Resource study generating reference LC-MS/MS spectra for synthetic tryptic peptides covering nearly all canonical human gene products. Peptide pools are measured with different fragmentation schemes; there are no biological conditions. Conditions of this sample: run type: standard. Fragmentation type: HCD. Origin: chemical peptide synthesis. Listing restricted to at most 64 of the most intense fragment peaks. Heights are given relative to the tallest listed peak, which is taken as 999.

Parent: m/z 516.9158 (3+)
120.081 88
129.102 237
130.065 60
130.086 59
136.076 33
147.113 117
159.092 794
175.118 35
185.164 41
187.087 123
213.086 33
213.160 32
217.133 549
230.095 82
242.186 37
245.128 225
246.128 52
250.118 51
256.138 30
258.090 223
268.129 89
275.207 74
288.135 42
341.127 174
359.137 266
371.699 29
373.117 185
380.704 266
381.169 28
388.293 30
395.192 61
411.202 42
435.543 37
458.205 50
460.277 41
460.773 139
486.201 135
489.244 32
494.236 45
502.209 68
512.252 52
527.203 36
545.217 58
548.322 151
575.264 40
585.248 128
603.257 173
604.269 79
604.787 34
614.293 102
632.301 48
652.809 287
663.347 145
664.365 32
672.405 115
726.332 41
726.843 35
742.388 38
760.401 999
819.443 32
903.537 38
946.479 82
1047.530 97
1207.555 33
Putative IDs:
* PFPC(cam)TWPDC(cam)LKK (99%)
PTMs: carbamidomethylation on C4 and carbamidomethylation on C9 | Molecular formula: C71H105N17O18S2 | Mass error: -0.6 ppm | Neutral mass: 1547.726 Da
Fragment ions:
* 147.11 = y1
* 275.21 = y2
* 388.29 = y3
* 548.32 = y4
* 663.35 = y5
* 760.40 = y6
* 380.70 = y6++
* 946.48 = y7
* 1047.53 = y8
* 1207.56 = y9
* 652.81 = y10++
* 435.54 = y10+++
* 245.13 = b2
* 502.21 = b4
* 603.26 = b5
* 129.10 = y1-H2O
* 130.09 = y1-NH3
* 742.39 = y6-H2O
* 371.70 = y6-H2O++
* 585.25 = b5-H2O
* 217.13 = a2
* 575.26 = a5
* 213.09 = int(PD)
* 230.10 = int(PC(cam)-CO)
* 242.19 = int(LK)
* 258.09 = int(PC(cam))
* 288.14 = int(TW)
* 341.13 = int(PC(cam)T-H2O)
* 359.14 = int(PC(cam)T)
* 373.12 = int(PDC(cam))
* 486.20 = int(PDC(cam)L)
* 545.22 = int(PC(cam)TW)
* 614.29 = int(PDC(cam)LK)
* 120.08 = Imm-F
* 159.09 = Imm-W